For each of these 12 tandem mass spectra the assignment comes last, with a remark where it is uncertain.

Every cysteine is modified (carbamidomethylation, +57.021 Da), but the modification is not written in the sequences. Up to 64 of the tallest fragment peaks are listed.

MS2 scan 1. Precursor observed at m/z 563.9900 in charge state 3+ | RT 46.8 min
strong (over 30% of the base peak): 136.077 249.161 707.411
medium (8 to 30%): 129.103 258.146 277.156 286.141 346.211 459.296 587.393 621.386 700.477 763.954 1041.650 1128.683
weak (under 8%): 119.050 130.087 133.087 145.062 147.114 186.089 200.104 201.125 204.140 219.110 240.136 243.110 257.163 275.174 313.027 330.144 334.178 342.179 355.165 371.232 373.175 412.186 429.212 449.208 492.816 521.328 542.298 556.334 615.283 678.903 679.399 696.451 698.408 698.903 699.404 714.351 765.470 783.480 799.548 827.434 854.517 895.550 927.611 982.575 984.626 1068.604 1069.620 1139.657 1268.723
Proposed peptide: YLGDLSGGQVLKKIAQ
ID confidence: 0.90
Close rivals: n/a
Theoretical neutral mass: 1688.9461 Da
Mass error: +1.2 ppm
Observed mass: 1688.948 Da
Order not shown by the fragments: K13-Q16
Peaks accounted for:
136.077  Imm-Y
145.062  internal SG
186.089  internal GQ
200.104  y2-H2O
201.125  internal LS
240.136  internal LSG-H2O
243.110  internal GGQ
249.161  a2
258.146  internal LSG
277.156  b2
286.141  internal LGD
330.144  internal SGGQ
334.178  b3
342.179  internal GGQV
373.175  internal GDLS
449.208  b4
459.296  y4
492.816  y9++
521.328  y10++
556.334  y11-NH3++
587.393  y5
621.386  y12++
678.903  y13++
679.399  y13++ iso1
698.408  y14-H2O++
698.903  y14-NH3++
699.404  y14-NH3++ iso1
700.477  y6
707.411  y14++
763.954  y15++
799.548  y7
927.611  y8
984.626  y9
1041.650  y10
1128.683  y11

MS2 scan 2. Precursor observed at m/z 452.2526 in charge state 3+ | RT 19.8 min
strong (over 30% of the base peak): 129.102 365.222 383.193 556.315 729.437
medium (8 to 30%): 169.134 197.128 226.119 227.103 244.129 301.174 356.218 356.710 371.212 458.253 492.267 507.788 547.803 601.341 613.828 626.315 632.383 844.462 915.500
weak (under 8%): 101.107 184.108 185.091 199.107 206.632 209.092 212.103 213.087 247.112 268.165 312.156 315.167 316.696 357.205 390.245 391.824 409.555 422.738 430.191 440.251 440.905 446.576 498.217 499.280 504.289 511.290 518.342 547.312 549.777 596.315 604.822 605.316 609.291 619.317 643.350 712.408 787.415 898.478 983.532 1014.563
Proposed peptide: KDPVADPNKRSK
ID confidence: 0.99
Close rivals: n/a
Theoretical neutral mass: 1353.7365 Da
Mass error: -0.4 ppm
Observed mass: 1353.736 Da
Order not shown by the fragments: R10-S11
Peaks accounted for:
101.107  a1
129.102  y1-H2O
169.134  internal PV-CO
184.108  internal PN-CO
185.091  internal DP-CO
197.128  internal PV
212.103  internal PN
213.087  internal DP
226.119  b2-H2O
227.103  b2-NH3
244.129  b2
268.165  internal PVA
312.156  internal DPV
316.696  y5++
356.218  y6-H2O++
356.710  y6-NH3++
365.222  y6++
371.212  y10+++
383.193  internal DPVA
390.245  y3
409.555  y11+++
422.738  y7++
440.251  b4
446.576  prec-NH3+++
458.253  y8++
499.280  y9-NH3++
507.788  y9++
511.290  b5
518.342  y4
547.312  y10-H2O++
547.803  y10-NH3++
556.315  y10++
596.315  b11-NH3++
604.822  b11++
605.316  y11-NH3++
609.291  b6-NH3
613.828  y11++
626.315  b6
632.383  y5
712.408  y6-NH3
729.437  y6
844.462  y7
898.478  y8-NH3
915.500  y8
1014.563  y9

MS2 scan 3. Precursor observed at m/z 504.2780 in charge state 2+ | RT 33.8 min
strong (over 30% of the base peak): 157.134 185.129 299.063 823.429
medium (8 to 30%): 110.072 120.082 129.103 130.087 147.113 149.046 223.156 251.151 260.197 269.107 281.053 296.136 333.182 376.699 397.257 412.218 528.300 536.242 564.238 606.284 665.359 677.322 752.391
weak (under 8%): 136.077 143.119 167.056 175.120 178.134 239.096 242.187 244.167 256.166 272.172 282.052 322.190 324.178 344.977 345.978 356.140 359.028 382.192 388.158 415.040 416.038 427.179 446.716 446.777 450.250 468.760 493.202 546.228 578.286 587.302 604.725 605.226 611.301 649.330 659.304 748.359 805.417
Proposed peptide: AIASHMHLK
ID confidence: 0.99
Close rivals: n/a
Theoretical neutral mass: 1006.5382 Da
Mass error: +3.2 ppm
Observed mass: 1006.541 Da
Order not shown by the fragments: none
Peaks accounted for:
110.072  Imm-H
129.103  y1-H2O
130.087  y1-NH3
147.113  y1
157.134  a2
185.129  b2
223.156  internal HL-CO
242.187  y2-H2O
251.151  internal HL
256.166  b3
260.197  y2
269.107  internal HM
296.136  internal ASH
333.182  y5++
356.140  internal SHM
376.699  y6++
382.192  internal MHL
397.257  y3
412.218  y7++
427.179  internal ASHM
468.760  y8++
493.202  internal SHMH
528.300  y4
611.301  b6
665.359  y5
748.359  b7
752.391  y6
805.417  y7-H2O
823.429  y7

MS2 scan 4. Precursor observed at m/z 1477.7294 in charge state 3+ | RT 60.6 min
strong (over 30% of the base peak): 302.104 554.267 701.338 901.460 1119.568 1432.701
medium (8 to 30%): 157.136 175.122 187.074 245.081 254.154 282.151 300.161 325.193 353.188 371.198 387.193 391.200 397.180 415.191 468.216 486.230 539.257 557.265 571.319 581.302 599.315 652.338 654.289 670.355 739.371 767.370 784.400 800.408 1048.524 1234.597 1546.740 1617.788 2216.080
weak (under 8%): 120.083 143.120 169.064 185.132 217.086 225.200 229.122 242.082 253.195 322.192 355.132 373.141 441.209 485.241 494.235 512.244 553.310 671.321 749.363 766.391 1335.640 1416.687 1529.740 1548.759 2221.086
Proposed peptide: QGMELFVQRPEFHALRAGFALDEGIANPTDAFTVFYSER at M+1
ID confidence: 0.45
Close rivals: QGMELFVQ(+0.98)RPEFHALRAGFALDEGIANPTDAFTVFYSER 0.25; Q(+0.98)GMELFVQRPEFHALRAGFALDEGIANPTDAFTVFYSER 0.15
Observed mass: 4430.166 Da (M+1 peak)
Peaks accounted for (best match):
120.083  Imm-F
157.136  internal AL-CO
169.064  b2-NH3
175.122  y1
185.132  internal AL
187.074  internal EG
217.086  internal TD
229.122  internal LD
245.081  internal DE
300.161  internal ALD
302.104  internal DEG
322.192  internal HAL
371.198  internal EGIA
391.200  y3
415.191  internal LDEG
554.267  y4
701.338  y5
800.408  y6
901.460  y7
1048.524  y8
1119.568  y9
1234.597  y10
1335.640  y11
1432.701  y12
1546.740  y13
1617.788  y14
2216.080  y20

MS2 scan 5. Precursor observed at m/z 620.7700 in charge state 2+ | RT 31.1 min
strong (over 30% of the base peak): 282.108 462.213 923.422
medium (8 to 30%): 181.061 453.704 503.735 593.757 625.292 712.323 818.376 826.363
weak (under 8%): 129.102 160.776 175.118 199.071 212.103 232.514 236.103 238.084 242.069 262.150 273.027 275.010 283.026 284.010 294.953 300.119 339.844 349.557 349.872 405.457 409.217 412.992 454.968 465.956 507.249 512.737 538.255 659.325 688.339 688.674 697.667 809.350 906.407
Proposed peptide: (+42.01)-SSTPNSSEFSR
ID confidence: 0.90
Close rivals: n/a
Theoretical neutral mass: 1239.5368 Da
Mass error: -9.1 ppm
Observed mass: 1239.525 Da
Order not shown by the fragments: S1-S2
Peaks accounted for:
175.118  y1
199.071  b2-H2O
212.103  internal PN
262.150  y2
300.119  b3-H2O
409.217  y3
453.704  y8-NH3++
462.213  y8++
503.735  y9-H2O++
512.737  y9++
538.255  y4
625.292  y5
712.323  y6
826.363  y7
923.422  y8

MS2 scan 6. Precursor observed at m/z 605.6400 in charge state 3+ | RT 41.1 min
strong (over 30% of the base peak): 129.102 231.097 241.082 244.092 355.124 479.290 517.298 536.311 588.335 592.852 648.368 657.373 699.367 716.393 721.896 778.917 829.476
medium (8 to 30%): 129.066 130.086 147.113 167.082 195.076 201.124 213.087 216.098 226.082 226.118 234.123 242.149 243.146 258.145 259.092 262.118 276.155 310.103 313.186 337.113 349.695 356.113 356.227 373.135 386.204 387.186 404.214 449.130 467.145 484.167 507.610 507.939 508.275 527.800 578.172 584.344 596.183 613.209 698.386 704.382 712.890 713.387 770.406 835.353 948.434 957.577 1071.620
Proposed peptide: EENEELNKLQALQEK
ID confidence: 0.99
Close rivals: n/a
Theoretical neutral mass: 1813.9058 Da
Mass error: -4.2 ppm
Observed mass: 1813.898 Da
Order not shown by the fragments: none
Peaks accounted for:
129.102  y1-H2O
130.086  y1-NH3
147.113  y1
216.098  internal EN-CO
226.082  internal EN-H2O
231.097  a2
241.082  b2-H2O
242.149  internal LQ
243.146  internal NK
244.092  internal EN
258.145  y2-H2O
259.092  b2
276.155  y2
313.186  internal LQA
349.695  y6-H2O++
355.124  b3-H2O
356.113  b3-NH3
356.227  internal LNK
373.135  b3
386.204  y3-H2O
387.186  y3-NH3
404.214  y3
479.290  y8++
484.167  b4-H2O
517.298  y4
527.800  y9-NH3++
536.311  y9++
584.344  y10-NH3++
588.335  y5
592.852  y10++
613.209  b5-H2O
648.368  y11-H2O++
657.373  y11++
698.386  y6-H2O
699.367  y6-NH3
712.890  y12-H2O++
713.387  y12-NH3++
716.393  y6
721.896  y12++
770.406  y13-NH3++
778.917  y13++
829.476  y7
957.577  y8
1071.620  y9

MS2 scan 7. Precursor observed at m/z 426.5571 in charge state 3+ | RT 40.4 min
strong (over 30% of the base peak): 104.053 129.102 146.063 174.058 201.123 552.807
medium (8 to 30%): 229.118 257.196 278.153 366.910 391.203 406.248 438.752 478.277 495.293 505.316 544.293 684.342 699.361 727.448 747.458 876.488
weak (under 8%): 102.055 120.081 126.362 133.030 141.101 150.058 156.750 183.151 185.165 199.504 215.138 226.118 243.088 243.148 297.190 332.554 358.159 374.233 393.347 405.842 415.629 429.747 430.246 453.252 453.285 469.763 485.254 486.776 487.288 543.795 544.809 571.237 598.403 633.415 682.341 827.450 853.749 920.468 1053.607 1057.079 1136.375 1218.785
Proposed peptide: (+42.01)-MDLENKVKKM
ID confidence: 0.99
Close rivals: n/a
Theoretical neutral mass: 1276.6519 Da
Mass error: -1.9 ppm
Observed mass: 1276.649 Da
Order not shown by the fragments: none
Peaks accounted for:
102.055  Imm-E
104.053  Imm-M
146.063  a1
150.058  y1
174.058  b1
201.123  internal DL-CO
229.118  internal DL
257.196  internal KK
278.153  y2
358.159  internal DLE
374.233  y6++
406.248  y3
429.747  y7-H2O++
438.752  y7++
486.776  y8-NH3++
495.293  y8++
505.316  y4
543.795  y9-H2O++
544.293  y9-NH3++
552.807  y9++
633.415  y5
747.458  y6
876.488  y7

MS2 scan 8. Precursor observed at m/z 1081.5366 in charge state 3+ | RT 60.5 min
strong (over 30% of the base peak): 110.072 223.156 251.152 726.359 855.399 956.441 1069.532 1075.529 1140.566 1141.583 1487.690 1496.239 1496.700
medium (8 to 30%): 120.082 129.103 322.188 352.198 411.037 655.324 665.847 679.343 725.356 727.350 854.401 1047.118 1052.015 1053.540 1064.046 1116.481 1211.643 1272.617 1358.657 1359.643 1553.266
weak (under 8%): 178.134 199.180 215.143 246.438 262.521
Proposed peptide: HITTGSQEFDKLLGGGIESMAITEAFGEFR at M+1
ID confidence: 0.90
Close rivals: n/a
Theoretical neutral mass: 3240.5761 Da
Observed mass: 3241.588 Da (M+1 peak)
Order not shown by the fragments: H1-I2, T4-Q7, F9-D10, K11-L12, L13-I17, S19-M20, F26-E28, F29-R30
Peaks accounted for:
110.072  Imm-H
120.082  Imm-F
223.156  a2
251.152  b2
322.188  y2
352.198  b3
655.324  y5
679.343  b12++
725.356  b7
726.359  y6
854.401  b8
855.399  y7
956.441  y8
1069.532  y9
1075.529  prec-NH3+++
1116.481  b10
1140.566  y10
1358.657  y12
1487.690  y13
1496.239  y28++

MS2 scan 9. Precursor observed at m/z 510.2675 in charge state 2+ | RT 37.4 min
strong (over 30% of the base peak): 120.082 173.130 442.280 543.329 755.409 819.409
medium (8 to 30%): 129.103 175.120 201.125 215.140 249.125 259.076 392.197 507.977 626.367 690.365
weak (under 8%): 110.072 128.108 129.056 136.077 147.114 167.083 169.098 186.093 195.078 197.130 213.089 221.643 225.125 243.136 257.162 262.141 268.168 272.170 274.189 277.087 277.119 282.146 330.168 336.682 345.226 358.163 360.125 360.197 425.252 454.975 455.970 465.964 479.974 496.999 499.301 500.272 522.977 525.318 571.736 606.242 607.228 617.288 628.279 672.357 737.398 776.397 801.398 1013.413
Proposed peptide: SLEM(+15.99)TPAVR
ID confidence: 0.99
Close rivals: n/a
Theoretical neutral mass: 1018.5117 Da
Mass error: +8.5 ppm
Observed mass: 1018.520 Da
Order not shown by the fragments: S1-L2
Peaks accounted for:
169.098  internal PA
173.130  a2
175.120  y1
201.125  b2
215.140  internal LE-CO
221.643  y4++
225.125  internal LE-H2O
243.136  internal LE
257.162  y2-NH3
259.076  internal EM(+15.99)-H2O
268.168  internal PAV
272.170  y5++
274.189  y2
277.087  internal EM(+15.99)
330.168  b3
336.682  y6-H2O++
345.226  y3
425.252  y4-NH3
442.280  y4
525.318  y5-H2O
543.329  y5
626.367  y6-CH4SO
672.357  y6-H2O
690.365  y6
755.409  y7-CH4SO
801.398  y7-H2O
819.409  y7

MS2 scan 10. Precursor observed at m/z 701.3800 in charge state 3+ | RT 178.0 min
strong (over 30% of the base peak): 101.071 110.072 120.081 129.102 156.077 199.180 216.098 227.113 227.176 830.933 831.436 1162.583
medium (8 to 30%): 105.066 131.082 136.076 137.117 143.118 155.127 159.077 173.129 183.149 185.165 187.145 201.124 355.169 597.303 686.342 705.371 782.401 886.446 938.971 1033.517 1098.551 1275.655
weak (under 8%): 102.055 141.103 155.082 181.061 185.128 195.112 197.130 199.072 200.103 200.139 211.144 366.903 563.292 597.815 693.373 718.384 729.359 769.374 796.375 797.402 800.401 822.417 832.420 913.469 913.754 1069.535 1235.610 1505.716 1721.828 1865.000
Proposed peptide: LLSQPISQHGQLANFLQAH
ID confidence: 0.99
Close rivals: n/a
Theoretical neutral mass: 2101.1069 Da
Mass error: +5.4 ppm
Observed mass: 2101.118 Da
Order not shown by the fragments: S3-Q4, I6-Q8, G10-Q11, N14-L16
Peaks accounted for:
101.071  Imm-Q
110.072  Imm-H
120.081  Imm-F
156.077  y1
173.129  internal LS-CO
183.149  internal PI-CO
185.128  internal LA
199.180  a2
200.103  internal QA
201.124  internal LS
211.144  internal PI
216.098  internal SQ
227.113  y2
227.176  b2
355.169  y3
563.292  internal PISQH
729.359  y6
782.401  y14++
800.401  y7
822.417  y15-NH3++
830.933  y15++
831.436  y15++ iso1
886.446  y16-NH3++
913.469  y8
1098.551  y10
1235.610  y11

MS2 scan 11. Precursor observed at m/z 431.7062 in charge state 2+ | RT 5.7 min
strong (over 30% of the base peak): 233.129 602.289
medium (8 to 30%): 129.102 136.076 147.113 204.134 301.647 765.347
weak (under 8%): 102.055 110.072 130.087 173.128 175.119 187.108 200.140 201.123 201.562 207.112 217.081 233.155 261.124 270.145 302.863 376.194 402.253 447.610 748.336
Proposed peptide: PYPDWGK
ID confidence: 0.60
Close rivals: PYPENSR 0.15; other 0.25
Observed mass: 861.398 Da
Peaks accounted for (best match):
129.102  y1-H2O
130.087  y1-NH3
136.076  Imm-Y
147.113  y1
187.108  y2-NH3
204.134  y2
233.129  a2
261.124  b2
301.647  y5++
602.289  y5
748.336  y6-NH3
765.347  y6

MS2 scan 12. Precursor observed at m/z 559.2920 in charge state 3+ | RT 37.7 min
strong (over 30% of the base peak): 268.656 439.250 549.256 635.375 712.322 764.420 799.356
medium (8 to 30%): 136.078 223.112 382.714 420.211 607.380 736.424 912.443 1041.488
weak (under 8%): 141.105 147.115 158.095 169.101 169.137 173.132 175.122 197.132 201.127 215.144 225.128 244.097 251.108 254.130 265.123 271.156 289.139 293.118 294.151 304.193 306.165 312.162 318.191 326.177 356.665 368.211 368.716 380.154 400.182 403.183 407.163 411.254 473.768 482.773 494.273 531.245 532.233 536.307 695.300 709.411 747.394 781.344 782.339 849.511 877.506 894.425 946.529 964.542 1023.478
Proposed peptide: NRPAPVEVTYKNMR at M+1
ID confidence: 0.90
Close rivals: n/a
Theoretical neutral mass: 1673.8672 Da
Observed mass: 1674.854 Da (M+1 peak)
Order not shown by the fragments: N1-R2, V8-T9, Y10-K11
Peaks accounted for:
136.078  Imm-Y
141.105  internal PA-CO
158.095  y1-NH3
169.101  internal PA
169.137  internal PV-CO
173.132  internal VT-CO
175.122  y1
197.132  internal PV
201.127  internal VT
254.130  b2-NH3
265.123  internal TY
268.656  b5++
271.156  b2
289.139  y2-NH3
306.165  y2
318.191  b6++
326.177  internal PVE
368.211  b3
382.714  b7++
403.183  y3-NH3
411.254  a4
420.211  y3
439.250  b4
473.768  b9-H2O++
482.773  b9++
494.273  internal PAPVE
536.307  b5
607.380  a6
635.375  b6
736.424  a7
747.394  b7-NH3
764.420  b7
946.529  b9-H2O
964.542  b9

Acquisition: The sample derives from Homo sapiens. Fragmentation type: HCD.